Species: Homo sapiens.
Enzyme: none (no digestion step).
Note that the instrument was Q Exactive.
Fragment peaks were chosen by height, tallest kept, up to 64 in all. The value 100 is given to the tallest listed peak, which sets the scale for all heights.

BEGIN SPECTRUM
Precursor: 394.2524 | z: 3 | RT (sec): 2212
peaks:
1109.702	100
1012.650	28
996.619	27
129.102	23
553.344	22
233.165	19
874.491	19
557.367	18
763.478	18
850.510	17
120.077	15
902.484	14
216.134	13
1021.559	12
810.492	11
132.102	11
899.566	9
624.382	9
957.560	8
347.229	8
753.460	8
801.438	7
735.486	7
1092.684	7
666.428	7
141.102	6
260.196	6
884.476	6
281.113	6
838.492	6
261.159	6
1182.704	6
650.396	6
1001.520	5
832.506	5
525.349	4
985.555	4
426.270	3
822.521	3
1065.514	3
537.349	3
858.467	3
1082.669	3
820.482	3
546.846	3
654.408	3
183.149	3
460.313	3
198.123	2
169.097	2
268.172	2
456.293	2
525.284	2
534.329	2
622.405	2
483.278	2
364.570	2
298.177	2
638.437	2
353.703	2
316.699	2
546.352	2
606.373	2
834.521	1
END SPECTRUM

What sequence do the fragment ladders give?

Converting the precursor at m/z 394.2524 (3+) to neutral mass gives 1179.735 Da.

y ions read from the C-terminal end; the starting point is water plus a proton (19.018):
y1 132.102: +113.084 = L/I
y2 260.196: +128.094 = K
y3 347.229: +87.033 = S
y4 460.313: +113.084 = L/I
y5 557.367: +97.054 = P
y? 899.566: +342.199 = a gap that could be R + W
y? 1012.650: +113.084 = L/I
y? 1109.702: +97.052 = P
Spacing between the final y ion and MH+: 71.04 = A

b series, read from the N-terminus, beginning at a proton (1.007):
b2 169.097: +168.090 = a gap that could be A + P
b? 537.349: +368.252 = an unread stretch
b? 624.382: +87.033 = S
b? 834.521: +210.139 = a gap that could be L/I + P
Beyond the last b ion, up to the whole peptide (MH+, less water): 328.21 = an unread stretch

Joining the ladders at b 537.349 and y 899.566: 255.17 = a gap that could be R + V

Result: APL<255.17>SPLSKL, incomplete where a mass is shown. Leu and Ile weigh the same, so both are written L.

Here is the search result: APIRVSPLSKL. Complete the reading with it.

RV weighs 255.170, for the gap of 255.17.
Its calculated mass is 1179.734 Da, and the precursor gives 1179.735.

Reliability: high, 99%
Fragment matches: 132.102 [y1] | 141.102 [a2] | 169.097 [b2] | 260.196 [y2] | 298.177 [int. SPL] | 347.229 [y3] | 426.270 [int. PLSK] | 456.293 [int. IRVS] | 460.313 [y4] | 537.349 [b5] | 546.352 [y10-H2O++] | 546.846 [y10-NH3++] | 553.344 [int. PIRVS] | 557.367 [y5] | 606.373 [b6-H2O] | 624.382 [b6] | 650.396 [int. PIRVSP] | 834.521 [b8] | 899.566 [y8] | 1012.650 [y9] | 1092.684 [y10-NH3] | 1109.702 [y10]